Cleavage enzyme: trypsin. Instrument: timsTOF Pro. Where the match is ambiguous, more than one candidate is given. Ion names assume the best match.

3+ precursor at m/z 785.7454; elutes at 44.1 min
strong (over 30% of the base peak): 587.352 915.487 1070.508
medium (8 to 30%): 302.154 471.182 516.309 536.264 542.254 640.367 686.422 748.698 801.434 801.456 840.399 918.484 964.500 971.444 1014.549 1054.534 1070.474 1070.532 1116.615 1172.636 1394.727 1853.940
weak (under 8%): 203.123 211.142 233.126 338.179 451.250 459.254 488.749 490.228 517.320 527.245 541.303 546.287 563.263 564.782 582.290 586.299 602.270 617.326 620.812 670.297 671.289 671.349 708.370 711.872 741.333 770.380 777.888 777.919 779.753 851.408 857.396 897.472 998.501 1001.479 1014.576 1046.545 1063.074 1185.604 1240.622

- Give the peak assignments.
  516.309 → y4
587.352 → y5
686.422 → y6
801.456 → y7
915.487 → y8
1014.549 → y9
1172.636 → y11
1853.940 → y17
1063.074 → y20^2
302.154 → b3
770.380 → b7
857.396 → b8
971.444 → b9
1070.508 → b10
1240.622 → b12
620.812 → b12^2
671.349 → b13^2
777.888 → b15^2
897.472 → y8-18
918.484 → y17-18^2
1054.534 → y20-17^2
527.245 → b10-17^2
711.872 → b14-18^2
203.123 → a2
779.753 → prec-18^3

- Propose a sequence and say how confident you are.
  MVAVTHMSNVLGTVNDVAEIVR (99%)